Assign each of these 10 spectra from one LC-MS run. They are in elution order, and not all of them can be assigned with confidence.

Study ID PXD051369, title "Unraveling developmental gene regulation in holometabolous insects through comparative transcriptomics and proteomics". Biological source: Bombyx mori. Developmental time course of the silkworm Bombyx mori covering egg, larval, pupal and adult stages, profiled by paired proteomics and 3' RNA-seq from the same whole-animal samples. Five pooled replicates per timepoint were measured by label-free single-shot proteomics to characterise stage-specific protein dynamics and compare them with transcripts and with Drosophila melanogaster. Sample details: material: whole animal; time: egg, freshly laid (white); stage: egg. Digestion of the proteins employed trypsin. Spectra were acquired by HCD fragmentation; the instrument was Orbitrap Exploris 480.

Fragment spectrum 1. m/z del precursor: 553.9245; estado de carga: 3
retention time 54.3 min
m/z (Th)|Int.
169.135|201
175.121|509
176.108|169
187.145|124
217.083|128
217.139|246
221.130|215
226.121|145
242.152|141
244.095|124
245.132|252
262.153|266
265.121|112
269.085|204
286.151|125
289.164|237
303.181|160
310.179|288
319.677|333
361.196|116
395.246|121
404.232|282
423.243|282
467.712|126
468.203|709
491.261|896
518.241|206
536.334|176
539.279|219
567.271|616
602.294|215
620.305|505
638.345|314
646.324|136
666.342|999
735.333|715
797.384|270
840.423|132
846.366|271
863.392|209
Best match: [Carbamidomethyl]-SWHVVMQDESTQR (low, 50%); or SWH[Carbamidomethyl]VVMQDESTQR (very low, 20%)
Neutral mass: 1658.752 Da
Annotation (best match): 175.121 (y_1); 217.083 (internal ES); 244.095 (internal QD); 286.151 (y_2-NH3); 303.181 (y_2); 404.232 (y_3); 468.203 (b_3); 491.261 (y_4); 539.279 (a_4); 567.271 (b_4); 602.294 (y_5-H2O); 620.305 (y_5); 638.345 (a_5); 666.342 (b_5); 735.333 (y_6); 797.384 (b_6); 846.366 (y_7-NH3); 863.392 (y_7)

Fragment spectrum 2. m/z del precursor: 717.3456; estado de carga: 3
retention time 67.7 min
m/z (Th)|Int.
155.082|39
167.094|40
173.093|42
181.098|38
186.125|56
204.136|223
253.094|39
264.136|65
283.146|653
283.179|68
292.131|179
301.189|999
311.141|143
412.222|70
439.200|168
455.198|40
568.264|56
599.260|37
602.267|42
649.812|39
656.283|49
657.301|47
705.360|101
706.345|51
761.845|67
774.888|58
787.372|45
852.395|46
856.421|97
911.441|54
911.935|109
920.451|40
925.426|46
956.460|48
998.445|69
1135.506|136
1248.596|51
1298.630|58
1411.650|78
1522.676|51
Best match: FYQYIHDQVGH[Carbamidomethyl]GAFEPGK (moderate, 70%)
Neutral mass: 2149.015 Da
Annotation: 155.082 (internal PG); 186.125 (y_2-H2O); 204.136 (y_2); 253.094 (internal HD); 264.136 (internal YQ-CO); 283.146 (a_2); 283.179 (y_3-H2O); 292.131 (internal YQ); 301.189 (y_3); 311.141 (b_2); 412.222 (y_4-H2O); 439.200 (b_3); 455.198 (internal YQY); 602.267 (b_4); 649.812 (y_12++); 705.360 (y_7); 774.888 (y_14++); 787.372 (b_13++); 856.421 (y_15++); 911.441 (y_16-H2O++); 911.935 (y_16-NH3++); 920.451 (y_16++); 925.426 (b_15++); 956.460 (y_9); 1298.630 (y_12)

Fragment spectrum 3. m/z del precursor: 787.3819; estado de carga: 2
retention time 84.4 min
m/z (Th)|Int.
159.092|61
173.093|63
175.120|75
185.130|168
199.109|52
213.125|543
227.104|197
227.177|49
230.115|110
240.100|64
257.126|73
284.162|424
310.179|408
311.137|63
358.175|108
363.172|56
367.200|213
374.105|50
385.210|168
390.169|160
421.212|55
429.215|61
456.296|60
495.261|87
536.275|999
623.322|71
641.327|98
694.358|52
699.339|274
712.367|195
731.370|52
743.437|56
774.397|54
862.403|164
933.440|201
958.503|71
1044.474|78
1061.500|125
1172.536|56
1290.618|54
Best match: [Formyl]-ALATQQAYYPEYK (high, 90%)
Neutral mass: 1572.749 Da
Annotation: 173.093 (internal AT); 185.130 (a_2); 199.109 (internal PE-CO); 213.125 (b_2); 227.104 (internal PE); 230.115 (internal TQ); 257.126 (internal QQ); 284.162 (b_3); 310.179 (y_2); 358.175 (internal TQQ); 367.200 (b_4-H2O); 385.210 (b_4); 390.169 (internal YPE); 421.212 (y_3-H2O); 429.215 (internal ATQQ); 495.261 (b_5-H2O); 536.275 (y_4); 623.322 (b_6-H2O); 641.327 (b_6); 694.358 (b_7-H2O); 699.339 (y_5); 712.367 (b_7); 862.403 (y_6); 933.440 (y_7); 1044.474 (y_8-NH3); 1061.500 (y_8); 1172.536 (y_9-NH3); 1290.618 (y_10)

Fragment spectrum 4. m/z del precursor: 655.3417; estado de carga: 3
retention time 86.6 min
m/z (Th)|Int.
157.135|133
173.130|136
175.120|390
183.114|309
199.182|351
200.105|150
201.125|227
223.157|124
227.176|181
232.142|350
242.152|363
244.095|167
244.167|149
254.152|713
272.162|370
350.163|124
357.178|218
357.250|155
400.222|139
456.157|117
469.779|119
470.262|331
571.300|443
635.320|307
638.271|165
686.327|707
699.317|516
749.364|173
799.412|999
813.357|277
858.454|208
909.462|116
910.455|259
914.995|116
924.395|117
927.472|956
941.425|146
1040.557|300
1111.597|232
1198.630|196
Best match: ILQDIAQQLQNPN[Ammonia-loss]NM[Oxidation]PK (very low, 20%); or ILQDIAQQLQNPNN[Ammonia-loss]M[Oxidation]PK (very low, 20%)
Neutral mass: 1963.003 Da
Annotation (best match): 199.182 (a_2); 227.176 (b_2); 244.167 (y_2); 350.163 (y_6++); 470.262 (b_4); 635.320 (y_6-CH4SO); 699.317 (y_6); 749.364 (y_7-CH4SO); 813.357 (y_7); 924.395 (y_8-NH3); 941.425 (y_8)

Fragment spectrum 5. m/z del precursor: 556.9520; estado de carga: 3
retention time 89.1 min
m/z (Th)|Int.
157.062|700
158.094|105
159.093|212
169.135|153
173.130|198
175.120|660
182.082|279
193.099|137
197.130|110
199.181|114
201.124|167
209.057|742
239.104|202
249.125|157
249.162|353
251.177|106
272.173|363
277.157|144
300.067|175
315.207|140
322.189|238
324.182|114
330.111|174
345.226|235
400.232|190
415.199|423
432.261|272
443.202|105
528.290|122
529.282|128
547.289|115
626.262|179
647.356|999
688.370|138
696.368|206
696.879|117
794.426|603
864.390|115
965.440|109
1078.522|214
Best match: LYNSILTGD[Dehydrated]YDSAVR (low, 50%); or LYNSILTGDYD[Dehydrated]SAVR (very low, 25%); or LYNSILT[Dehydrated]GDYDSAVR (very low, 10%)
Neutral mass: 1667.834 Da
Annotation (best match): 158.094 (y_1-NH3); 175.120 (y_1); 249.162 (a_2); 277.157 (b_2); 345.226 (y_3); 432.261 (y_4); 529.282 (y_5-H2O); 547.289 (y_5); 864.390 (y_8); 965.440 (y_9); 1078.522 (y_10)

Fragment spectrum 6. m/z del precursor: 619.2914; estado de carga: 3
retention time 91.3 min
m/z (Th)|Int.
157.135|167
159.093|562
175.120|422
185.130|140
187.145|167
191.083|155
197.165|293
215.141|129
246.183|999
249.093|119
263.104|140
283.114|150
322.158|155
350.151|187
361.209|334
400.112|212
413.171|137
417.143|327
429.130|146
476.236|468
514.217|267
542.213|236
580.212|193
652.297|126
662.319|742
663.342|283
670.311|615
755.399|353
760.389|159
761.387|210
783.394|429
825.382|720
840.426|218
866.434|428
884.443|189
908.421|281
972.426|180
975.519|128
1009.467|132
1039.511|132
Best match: KITD[Dehydrated]DDLTM[Oxidation]YWDDVK (very low, 25%); or KITDD[Dehydrated]DLTM[Oxidation]YWDDVK (very low, 25%); or KITDDD[Dehydrated]LTM[Oxidation]YWDDVK (very low, 25%); or KIT[Dehydrated]DDDLTM[Oxidation]YWDDVK (very low, 15%)
Neutral mass: 1854.852 Da
Annotation (best match): 159.093 (Imm-W); 187.145 (internal IT-CO); 215.141 (internal IT); 246.183 (y_2); 249.093 (internal TM[Oxidation]); 322.158 (internal YW-CO); 350.151 (internal YW); 361.209 (y_3); 417.143 (internal WDD); 429.130 (internal TD[Dehydrated]DD); 476.236 (y_4); 580.212 (internal YWDD); 652.297 (b_6-H2O); 662.319 (y_5); 670.311 (b_6); 755.399 (a_7); 783.394 (b_7); 825.382 (y_6); 866.434 (b_8-H2O); 884.443 (b_8); 908.421 (y_7-CH4SO); 972.426 (y_7); 1009.467 (y_8-CH4SO)

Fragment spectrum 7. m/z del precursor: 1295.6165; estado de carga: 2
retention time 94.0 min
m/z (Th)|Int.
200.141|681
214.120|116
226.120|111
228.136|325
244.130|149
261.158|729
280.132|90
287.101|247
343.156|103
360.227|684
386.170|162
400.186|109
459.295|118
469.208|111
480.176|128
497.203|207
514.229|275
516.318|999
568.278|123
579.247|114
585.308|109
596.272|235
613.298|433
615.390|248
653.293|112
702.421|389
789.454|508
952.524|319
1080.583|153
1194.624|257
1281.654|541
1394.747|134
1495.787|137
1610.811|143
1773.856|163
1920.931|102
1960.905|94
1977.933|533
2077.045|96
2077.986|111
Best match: NIDGNVGFM[Dioxidation]DTLSNQYSSVGVVNK (high, 90%)
Neutral mass: 2589.218 Da
Annotation: 200.141 (a_2); 214.120 (internal NV); 228.136 (b_2); 244.130 (y_2-NH3); 261.158 (y_2); 287.101 (internal DGN); 360.227 (y_3); 386.170 (internal DGNV); 400.186 (b_4); 459.295 (y_4); 497.203 (b_5-NH3); 514.229 (b_5); 516.318 (y_5); 585.308 (a_6); 596.272 (b_6-NH3); 613.298 (b_6); 615.390 (y_6); 653.293 (b_7-NH3); 702.421 (y_7); 789.454 (y_8); 952.524 (y_9); 1080.583 (y_10); 1194.624 (y_11); 1281.654 (y_12); 1394.747 (y_13); 1495.787 (y_14); 1610.811 (y_15); 1773.856 (y_16); 1920.931 (y_17); 1960.905 (y_18-NH3); 1977.933 (y_18)

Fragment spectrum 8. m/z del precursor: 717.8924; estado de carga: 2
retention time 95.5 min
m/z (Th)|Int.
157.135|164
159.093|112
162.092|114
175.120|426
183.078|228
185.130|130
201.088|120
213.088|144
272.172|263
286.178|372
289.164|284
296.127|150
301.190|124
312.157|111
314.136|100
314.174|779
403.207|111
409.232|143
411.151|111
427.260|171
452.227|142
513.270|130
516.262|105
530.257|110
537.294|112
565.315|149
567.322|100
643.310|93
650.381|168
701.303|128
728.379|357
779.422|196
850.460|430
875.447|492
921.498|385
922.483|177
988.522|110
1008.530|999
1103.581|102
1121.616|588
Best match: [Acetyl]-SAILSAAELQHPR (high, 85%)
Neutral mass: 1433.770 Da
Annotation: 157.135 (internal AI-CO); 175.120 (y_1); 183.078 (b_2-H2O); 185.130 (internal AI); 201.088 (b_2); 272.172 (y_2); 286.178 (a_3); 314.174 (b_3); 409.232 (y_3); 427.260 (b_4); 537.294 (y_4); 567.322 (b_6-H2O); 650.381 (y_5); 779.422 (y_6); 850.460 (y_7); 921.498 (y_8); 1008.530 (y_9); 1121.616 (y_10)

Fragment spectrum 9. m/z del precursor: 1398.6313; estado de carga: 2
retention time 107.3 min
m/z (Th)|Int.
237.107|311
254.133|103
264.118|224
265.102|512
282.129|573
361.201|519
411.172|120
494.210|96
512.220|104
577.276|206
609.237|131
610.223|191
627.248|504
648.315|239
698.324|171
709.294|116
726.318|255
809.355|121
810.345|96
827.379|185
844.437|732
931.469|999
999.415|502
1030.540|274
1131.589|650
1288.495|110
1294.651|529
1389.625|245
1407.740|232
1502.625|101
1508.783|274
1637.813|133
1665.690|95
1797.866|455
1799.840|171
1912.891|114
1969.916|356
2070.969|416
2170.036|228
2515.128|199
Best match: unassigned
Neutral mass: 2795.248 Da

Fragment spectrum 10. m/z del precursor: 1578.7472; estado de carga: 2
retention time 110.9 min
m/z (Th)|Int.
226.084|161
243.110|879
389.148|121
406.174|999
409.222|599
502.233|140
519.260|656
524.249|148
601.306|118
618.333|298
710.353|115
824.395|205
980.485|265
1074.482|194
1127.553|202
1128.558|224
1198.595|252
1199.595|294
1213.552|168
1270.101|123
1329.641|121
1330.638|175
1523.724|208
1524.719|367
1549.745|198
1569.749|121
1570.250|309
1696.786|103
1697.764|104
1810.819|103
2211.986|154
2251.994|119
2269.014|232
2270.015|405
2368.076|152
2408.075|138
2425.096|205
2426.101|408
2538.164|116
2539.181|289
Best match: unknown
Neutral mass: 3155.480 Da